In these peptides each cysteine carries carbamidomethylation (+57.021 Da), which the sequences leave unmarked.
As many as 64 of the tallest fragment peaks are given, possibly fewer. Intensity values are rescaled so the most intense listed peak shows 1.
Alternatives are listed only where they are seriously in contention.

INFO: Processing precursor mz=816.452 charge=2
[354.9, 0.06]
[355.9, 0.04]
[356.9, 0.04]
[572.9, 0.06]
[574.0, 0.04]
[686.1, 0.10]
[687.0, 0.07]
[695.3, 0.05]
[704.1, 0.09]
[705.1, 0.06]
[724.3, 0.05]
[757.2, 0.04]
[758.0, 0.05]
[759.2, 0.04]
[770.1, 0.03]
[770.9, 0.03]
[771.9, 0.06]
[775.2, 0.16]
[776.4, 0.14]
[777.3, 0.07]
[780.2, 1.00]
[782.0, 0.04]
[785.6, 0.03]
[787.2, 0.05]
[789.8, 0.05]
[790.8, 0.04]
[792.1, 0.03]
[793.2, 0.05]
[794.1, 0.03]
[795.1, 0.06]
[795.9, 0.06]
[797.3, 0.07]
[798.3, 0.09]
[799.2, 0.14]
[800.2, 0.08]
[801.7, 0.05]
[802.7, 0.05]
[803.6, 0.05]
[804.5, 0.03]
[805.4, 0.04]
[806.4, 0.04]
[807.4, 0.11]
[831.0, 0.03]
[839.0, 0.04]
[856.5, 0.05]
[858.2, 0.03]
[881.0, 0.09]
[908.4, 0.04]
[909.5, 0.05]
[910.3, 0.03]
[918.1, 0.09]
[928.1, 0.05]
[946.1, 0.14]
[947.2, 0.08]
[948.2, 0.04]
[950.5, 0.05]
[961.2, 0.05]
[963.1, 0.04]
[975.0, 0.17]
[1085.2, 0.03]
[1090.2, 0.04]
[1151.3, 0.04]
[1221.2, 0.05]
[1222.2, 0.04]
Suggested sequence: VVLVMESVADTLVEK
Assignment confidence: good
Molecular formula: C72H126N16O24S | Monoisotopic mass: 1630.8852 Da | Cleavages seen: 3 of 14 | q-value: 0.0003 | Observed mass: 1630.889 Da | Order not fixed by the main ion series: V1-E6, S7-V8, D10-K15
Interpreted peaks: 704.1 y6, 775.2 y7, 961.2 y9, 686.1 y6-H2O, 757.2 y7-H2O, 807.4 precursor-H2O^2

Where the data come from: The protease here was trypsin. Fragmentation: CID. Expect fragment mass errors of up to 0.5 m/z.